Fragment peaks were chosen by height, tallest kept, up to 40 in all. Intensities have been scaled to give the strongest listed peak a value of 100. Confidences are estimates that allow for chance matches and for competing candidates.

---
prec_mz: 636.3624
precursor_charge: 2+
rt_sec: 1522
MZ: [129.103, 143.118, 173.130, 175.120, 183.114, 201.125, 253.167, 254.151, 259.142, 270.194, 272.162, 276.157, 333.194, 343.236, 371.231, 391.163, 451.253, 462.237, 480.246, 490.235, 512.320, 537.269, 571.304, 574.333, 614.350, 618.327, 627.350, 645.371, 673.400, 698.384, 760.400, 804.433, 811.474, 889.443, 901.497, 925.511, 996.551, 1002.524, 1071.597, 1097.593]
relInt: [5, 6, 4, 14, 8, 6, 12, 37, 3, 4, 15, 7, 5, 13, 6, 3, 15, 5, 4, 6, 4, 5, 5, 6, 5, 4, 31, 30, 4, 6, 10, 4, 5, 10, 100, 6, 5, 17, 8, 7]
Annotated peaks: 175.120: y1 +R; 574.333: y5; 673.400: y6 +V; 804.433: y7 +M; 901.497: y8 +P; 451.253: y8²⁺; 1071.597: y10 +AV; 201.125: b2 +VT; 272.162: b3 +A; 371.231: b4 +V; 698.384: b7 +PMV; 925.511: b9 +QV; 996.551: b10 +A; 1097.593: b11 +T; 259.142: y2-NH3; 183.114: b2-H2O; 254.151: b3-H2O; 173.130: a2; 343.236: a4; 627.350: precursor-H2O²⁺
Sequence: VTAVPMVQVATR
How sure: 0.99
Modifications: none | Monoisotopic mass: 1270.7067 Da | Explained intensity: 67% | Backbone bonds with an ion: 9 of 11 | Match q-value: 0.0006 | From protein: Carbamoyl phosphate synthase large chain (carB, A0A1M6J1Q2) | Residues: 849-860 | Observed mass: 1270.710 Da | Order not fixed by the main ion series: V1-T2, Q8-V9
Probable second peptide in the scan: LRIEDALNATR, charge 2, m/z 636.36; its peaks: 270.194: b2; 512.320: b4; 645.371: y6; 760.400: y7; 811.474: b7; 889.443: y8; 1002.524: y9

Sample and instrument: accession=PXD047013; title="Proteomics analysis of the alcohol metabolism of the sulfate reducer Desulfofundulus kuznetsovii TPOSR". The sample was sourced from Desulfofundulus sp. TPOSR. Conditions of this sample: strain: TPOSR (DSM 110707); genome: GCF_011393055.1; material: cells; treatment: lactate (20 mM) as electron donor; time: mid-exponential phase. For digestion, trypsin was used. Mass spectrometer: Orbitrap Exploris 480. Fragmentation method: HCD.